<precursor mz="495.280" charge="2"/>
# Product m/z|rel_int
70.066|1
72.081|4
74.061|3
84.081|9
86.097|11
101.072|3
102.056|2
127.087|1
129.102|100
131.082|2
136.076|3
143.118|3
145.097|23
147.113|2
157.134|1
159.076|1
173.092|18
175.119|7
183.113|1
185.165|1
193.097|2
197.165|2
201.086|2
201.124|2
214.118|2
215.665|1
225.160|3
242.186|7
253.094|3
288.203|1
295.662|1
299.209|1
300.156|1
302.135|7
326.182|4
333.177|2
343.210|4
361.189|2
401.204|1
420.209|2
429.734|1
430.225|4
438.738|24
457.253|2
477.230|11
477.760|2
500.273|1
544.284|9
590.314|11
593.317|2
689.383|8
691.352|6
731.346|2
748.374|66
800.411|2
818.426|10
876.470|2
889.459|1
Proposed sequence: LKGFSNPAR, probability 0.99
Modified residues: none; Calculated mass: 988.5454 Da; Intensity explained: 40%; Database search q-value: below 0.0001; Protein: Large ribosomal subunit protein uL15 (rplO, Q0RRQ2); Measured neutral mass: 988.545 Da; Order not shown by the fragments: P7-A8
Peaks accounted for: imm. P 70.066 | imm. K-NH3 84.081 | imm. L/I 86.097 | y1 175.119 | b2-NH3 225.160 | b2 242.186 | b3 299.209 | y3-NH3 326.182 | y3 343.210 | y8-H2O(2+) 429.734 | y8-NH3(2+) 430.225 | y8(2+) 438.738 | y4 457.253 | y5 544.284 | y6 691.352 | y7-NH3 731.346 | y7 748.374 | y8 876.470
Further peaks fit a co-eluting peptide: TAEVLGSGEK [z=2] - y1 147.113 | b2 173.092 | b3 302.135 | y3 333.177 | b4 401.204 | y4 420.209 | y5 477.230 | y6 590.314 | y7 689.383 | y8 818.426 | y9 889.459

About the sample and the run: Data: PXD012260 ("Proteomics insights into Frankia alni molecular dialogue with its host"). The sample was obtained from Frankia alni ACN14a. Conditions of this sample: strain: ACN14a. Digestion of the proteins employed trypsin. Data acquired on Q Exactive.